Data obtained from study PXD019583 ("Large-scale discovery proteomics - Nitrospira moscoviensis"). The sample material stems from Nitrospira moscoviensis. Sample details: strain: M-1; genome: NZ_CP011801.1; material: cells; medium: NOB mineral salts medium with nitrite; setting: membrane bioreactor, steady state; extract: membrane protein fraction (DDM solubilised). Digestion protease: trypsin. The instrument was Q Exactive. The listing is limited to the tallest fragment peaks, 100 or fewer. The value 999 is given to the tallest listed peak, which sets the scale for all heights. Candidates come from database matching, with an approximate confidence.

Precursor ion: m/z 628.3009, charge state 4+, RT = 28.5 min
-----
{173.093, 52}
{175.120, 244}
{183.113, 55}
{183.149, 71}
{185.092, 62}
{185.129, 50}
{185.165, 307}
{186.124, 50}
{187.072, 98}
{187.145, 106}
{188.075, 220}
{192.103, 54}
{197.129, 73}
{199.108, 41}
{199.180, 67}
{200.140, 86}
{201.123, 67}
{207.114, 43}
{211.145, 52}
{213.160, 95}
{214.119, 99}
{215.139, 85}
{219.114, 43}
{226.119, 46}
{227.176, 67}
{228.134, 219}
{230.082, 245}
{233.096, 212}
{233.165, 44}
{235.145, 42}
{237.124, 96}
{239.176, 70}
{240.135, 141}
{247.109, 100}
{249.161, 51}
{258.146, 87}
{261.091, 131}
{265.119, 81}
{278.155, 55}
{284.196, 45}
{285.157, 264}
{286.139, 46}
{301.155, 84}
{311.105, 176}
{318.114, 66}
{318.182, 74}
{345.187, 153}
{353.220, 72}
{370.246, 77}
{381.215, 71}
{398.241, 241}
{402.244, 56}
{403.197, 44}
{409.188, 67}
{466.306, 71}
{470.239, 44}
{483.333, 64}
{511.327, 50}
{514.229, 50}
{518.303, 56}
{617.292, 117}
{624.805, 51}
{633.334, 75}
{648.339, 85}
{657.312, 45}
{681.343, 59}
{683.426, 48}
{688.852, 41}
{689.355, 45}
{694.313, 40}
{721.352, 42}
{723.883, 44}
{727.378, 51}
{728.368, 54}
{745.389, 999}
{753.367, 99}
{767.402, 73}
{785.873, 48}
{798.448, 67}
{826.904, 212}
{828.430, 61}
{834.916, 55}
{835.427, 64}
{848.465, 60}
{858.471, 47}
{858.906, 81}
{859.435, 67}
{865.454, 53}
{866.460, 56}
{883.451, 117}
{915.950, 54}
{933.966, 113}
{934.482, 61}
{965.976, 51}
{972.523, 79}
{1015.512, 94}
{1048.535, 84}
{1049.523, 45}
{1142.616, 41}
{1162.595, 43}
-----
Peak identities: y1 (175.12), a2 (233.10), y14-CH4SO(2+) (826.90), y3-CH4SO (345.19), b2 (261.09), y14(2+) (858.91), y3 (409.19), b3 (318.11), y16(2+) (965.98)
Putative IDs:
#1 MEGVYTLFEKPRDSVSFDSM(ox)R [probable, 90%]
Modifications: oxidation on M20
Matched intensity: 13%
Backbone bonds with an ion: 6 of 20
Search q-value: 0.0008
Neutral mass: 2509.174 Da
Residues the ladder does not order: M1-E2, V4-Y5, T6-L7, F8-D18, S19-M20
Probably mixed in: IGINIPPFGAEK [z=2] - b3 (284.20), b4 (398.24), b5 (511.33), y6 (648.34), y7 (745.39), y8 (858.47), y9 (972.52)